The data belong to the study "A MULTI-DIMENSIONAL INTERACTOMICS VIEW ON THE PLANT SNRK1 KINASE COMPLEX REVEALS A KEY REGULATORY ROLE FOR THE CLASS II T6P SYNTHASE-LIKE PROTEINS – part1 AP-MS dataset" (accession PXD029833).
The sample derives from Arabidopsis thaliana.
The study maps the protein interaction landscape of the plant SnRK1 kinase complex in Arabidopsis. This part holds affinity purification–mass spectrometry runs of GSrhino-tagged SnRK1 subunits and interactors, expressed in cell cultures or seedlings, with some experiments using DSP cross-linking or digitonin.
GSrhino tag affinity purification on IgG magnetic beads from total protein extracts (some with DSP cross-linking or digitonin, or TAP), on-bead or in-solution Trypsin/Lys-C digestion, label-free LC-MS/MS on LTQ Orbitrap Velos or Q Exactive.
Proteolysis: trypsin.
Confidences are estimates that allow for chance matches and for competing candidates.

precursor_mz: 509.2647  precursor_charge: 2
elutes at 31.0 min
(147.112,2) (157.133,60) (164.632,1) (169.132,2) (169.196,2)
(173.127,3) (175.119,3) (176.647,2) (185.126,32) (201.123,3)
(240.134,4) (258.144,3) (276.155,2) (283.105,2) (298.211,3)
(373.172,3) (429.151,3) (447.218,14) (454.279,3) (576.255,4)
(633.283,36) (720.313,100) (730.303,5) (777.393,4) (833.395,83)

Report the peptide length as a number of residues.
The peptide is 10 residues long.

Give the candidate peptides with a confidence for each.
AILSGEGNEK (very strong)

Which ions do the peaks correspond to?
147.112 -> y1, 276.155 -> y2, 447.218 -> y4, 576.255 -> y5, 633.283 -> y6, 720.313 -> y7, 833.395 -> y8, 185.126 -> b2, 298.211 -> b3, 258.144 -> y2-18, 373.172 -> y3-17, 157.133 -> a2, 173.127 -> LS-28 internal, 201.123 -> LS internal

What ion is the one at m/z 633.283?
Peak m/z 633.283 -> y6: the last 6 residues (GEGNEK), charge 1+.

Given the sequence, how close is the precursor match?
The calculated m/z equals 509.2642; accordingly, the error equals +1.0 ppm.